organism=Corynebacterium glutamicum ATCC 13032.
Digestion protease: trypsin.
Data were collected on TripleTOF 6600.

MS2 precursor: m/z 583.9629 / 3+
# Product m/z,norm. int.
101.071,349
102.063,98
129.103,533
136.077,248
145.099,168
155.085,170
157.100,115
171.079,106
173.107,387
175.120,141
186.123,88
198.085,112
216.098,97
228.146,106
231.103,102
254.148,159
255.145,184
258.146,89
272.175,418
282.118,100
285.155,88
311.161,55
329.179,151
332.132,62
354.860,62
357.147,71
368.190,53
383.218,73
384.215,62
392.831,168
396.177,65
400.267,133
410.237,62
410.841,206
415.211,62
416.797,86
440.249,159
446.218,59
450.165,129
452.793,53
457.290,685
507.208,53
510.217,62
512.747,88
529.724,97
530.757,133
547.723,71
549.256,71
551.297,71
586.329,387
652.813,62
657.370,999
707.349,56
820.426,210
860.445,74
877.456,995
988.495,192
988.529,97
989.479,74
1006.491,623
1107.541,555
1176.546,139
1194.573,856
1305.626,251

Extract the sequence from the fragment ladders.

The neutral mass is 1748.867 Da for the 3+ precursor at m/z 583.9629.

For the y series, read from the C-terminus and start from water plus a proton (19.018):
y1 175.120: +156.102 = R
y2 272.175: +97.055 = P
y3 400.267: +128.092 = K
y4 457.290: +57.023 = G
y5 586.329: +129.039 = E
y6 657.370: +71.041 = A
y7 820.426: +163.056 = Y
y8 877.456: +57.030 = G
y9 1006.491: +129.035 = E
y10 1107.541: +101.050 = T
y11 1194.573: +87.032 = S
MH+ exceeds the last y ion by 555.30, corresponding to a gap (residues unknown)

Together the steps give <555.30>STEGYAEGKPR, with each open stretch written as its mass.

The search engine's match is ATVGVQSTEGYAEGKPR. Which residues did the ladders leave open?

555.30: ATVGVQ, 555.302 by calculation
Total: 1748.869 Da calculated, 1748.867 Da from the precursor.

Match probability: 0.99
Peak identities:
y_1	175.120
y_2	272.175
y_3	400.267
y_4	457.290
y_5	586.329
y_6	657.370
y_7	820.426
y_8	877.456
y_9	1006.491
y_10	1107.541
y_11	1194.573
b_4	329.179
y_2-NH3	255.145
y_5-NH3 2+	285.155
y_9-H2O	988.495
y_9-NH3	989.479
y_11-H2O	1176.546
y_12-NH3	1305.626
y_12-H2O 2+	652.813
b_3-H2O	254.148
b_5-H2O	410.237
a_2	145.099
int(GK)	186.123
int(QS)	216.098
int(TVG)	258.146
imm(Q)	101.071
imm(Y)	136.077